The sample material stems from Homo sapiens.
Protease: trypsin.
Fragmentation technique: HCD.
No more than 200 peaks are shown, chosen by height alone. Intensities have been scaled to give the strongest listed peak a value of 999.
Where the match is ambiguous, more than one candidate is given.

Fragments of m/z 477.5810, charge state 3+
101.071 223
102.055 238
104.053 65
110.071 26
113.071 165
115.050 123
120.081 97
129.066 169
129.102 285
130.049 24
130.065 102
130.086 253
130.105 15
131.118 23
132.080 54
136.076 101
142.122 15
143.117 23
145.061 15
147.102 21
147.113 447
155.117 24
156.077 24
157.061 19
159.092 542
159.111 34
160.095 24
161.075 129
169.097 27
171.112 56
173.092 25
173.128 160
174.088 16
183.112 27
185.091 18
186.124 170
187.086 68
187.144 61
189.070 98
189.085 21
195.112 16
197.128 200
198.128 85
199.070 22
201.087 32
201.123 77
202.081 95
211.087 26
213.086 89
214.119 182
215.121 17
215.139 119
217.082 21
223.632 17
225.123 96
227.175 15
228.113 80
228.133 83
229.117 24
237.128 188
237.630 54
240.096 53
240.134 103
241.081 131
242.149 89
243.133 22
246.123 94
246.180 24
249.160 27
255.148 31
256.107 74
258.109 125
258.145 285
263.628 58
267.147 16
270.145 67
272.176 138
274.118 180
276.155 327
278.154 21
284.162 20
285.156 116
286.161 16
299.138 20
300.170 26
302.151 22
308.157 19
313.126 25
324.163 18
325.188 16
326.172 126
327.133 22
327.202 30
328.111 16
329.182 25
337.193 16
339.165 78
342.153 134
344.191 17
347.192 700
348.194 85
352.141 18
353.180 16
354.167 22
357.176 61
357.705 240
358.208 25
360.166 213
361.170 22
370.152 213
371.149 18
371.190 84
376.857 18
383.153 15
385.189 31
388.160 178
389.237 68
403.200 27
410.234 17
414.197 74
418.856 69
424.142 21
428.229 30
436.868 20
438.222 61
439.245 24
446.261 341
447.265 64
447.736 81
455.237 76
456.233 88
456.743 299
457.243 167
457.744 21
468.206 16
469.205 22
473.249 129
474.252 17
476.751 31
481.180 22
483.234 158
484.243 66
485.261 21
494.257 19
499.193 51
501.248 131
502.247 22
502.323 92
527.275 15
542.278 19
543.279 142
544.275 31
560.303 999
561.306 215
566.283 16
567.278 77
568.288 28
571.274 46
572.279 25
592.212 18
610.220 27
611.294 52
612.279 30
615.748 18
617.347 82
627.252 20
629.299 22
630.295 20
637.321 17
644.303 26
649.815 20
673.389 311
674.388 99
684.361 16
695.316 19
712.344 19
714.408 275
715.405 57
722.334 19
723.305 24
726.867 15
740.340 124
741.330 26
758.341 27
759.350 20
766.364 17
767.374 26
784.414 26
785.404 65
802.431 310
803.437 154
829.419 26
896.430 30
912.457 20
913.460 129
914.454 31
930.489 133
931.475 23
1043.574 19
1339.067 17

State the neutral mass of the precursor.
1429.721 Da, from (m/z − 1.00728) × 3.

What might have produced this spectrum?
GGSWIQEINVAEK
Confidence: 99%
Other possibilities: none found

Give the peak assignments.
147.11 y1 | 276.16 y2 | 347.19 y3 | 446.26 y4 | 223.63 y4^2 | 560.30 y5 | 673.39 y6 | 802.43 y7 | 930.49 y8 | 1043.57 y9 | 115.05 b2 | 202.08 b3 | 388.16 b4 | 501.25 b5 | 629.30 b6 | 758.34 b7 | 129.10 y1-H2O | 130.09 y1-NH3 | 258.15 y2-H2O | 329.18 y3-H2O | 543.28 y5-NH3 | 784.41 y7-H2O | 785.40 y7-NH3 | 913.46 y8-NH3 | 456.74 y8-H2O^2 | 370.15 b4-H2O | 483.23 b5-H2O | 611.29 b6-H2O | 612.28 b6-NH3 | 740.34 b7-H2O | 174.09 a3 | 360.17 a4 | 473.25 a5 | 143.12 internal VA-CO | 145.06 internal GS | 171.11 internal VA | 173.09 internal AE-CO | 186.12 internal NV-CO | 201.09 internal AE | 214.12 internal NV | 215.14 internal EI-CO | 225.12 internal EI-H2O | 228.13 internal IN | 240.10 internal QE-H2O | 242.15 internal IQ | 243.13 internal EI | 246.12 internal SW-CO | 256.11 internal SW-H2O | 258.11 internal QE | 272.18 internal WI-CO | 274.12 internal SW | 285.16 internal NVA | 300.17 internal WI | 327.20 internal INV | 339.17 internal EIN-H2O | 353.18 internal IQE-H2O | 357.18 internal EIN | 371.19 internal IQE | 414.20 internal NVAE | 428.23 internal WIQ | 101.07 Q immonium | 102.06 E immonium | 159.09 W immonium | 160.10 W immonium iso1 | 215.12 internal NV iso1 | 286.16 internal NVA iso1 | 348.19 y3 iso1 | 361.17 a4 iso1 | 447.27 y4 iso1 | 457.24 y8-H2O^2 iso1 | 457.74 y8-H2O^2 iso2 | 474.25 a5 iso1 | 502.25 b5 iso1 | 561.31 y5 iso1 | 674.39 y6 iso1 | 759.35 b7 iso1 | 803.44 y7 iso1

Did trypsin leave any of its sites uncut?
Zero missed sites.

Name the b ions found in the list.
b2, b3, b4, b5, b6 and b7.

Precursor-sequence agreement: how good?
Against the calculated m/z of 477.5807, the error is +0.7 ppm.